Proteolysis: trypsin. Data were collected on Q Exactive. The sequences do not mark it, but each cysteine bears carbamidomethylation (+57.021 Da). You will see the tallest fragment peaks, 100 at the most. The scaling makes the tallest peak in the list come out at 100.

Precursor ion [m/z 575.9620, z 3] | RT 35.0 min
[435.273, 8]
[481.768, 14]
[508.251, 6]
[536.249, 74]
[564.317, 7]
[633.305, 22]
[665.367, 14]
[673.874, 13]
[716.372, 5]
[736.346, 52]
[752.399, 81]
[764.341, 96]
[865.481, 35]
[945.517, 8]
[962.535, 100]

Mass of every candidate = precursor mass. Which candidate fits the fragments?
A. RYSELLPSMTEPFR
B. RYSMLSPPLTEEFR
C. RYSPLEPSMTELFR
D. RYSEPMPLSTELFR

D, sequence RYSEPMPLSTELFR.

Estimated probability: 99%
Marked peaks: 962.535: y8; 764.341: b6; 752.399: y6; 536.249: b4; 736.346: a6; 865.481: y7; 633.305: b5; 665.367: y5; 481.768: y8^2+; 945.517: y8-17; 435.273: y3; 564.317: y4; 508.251: a4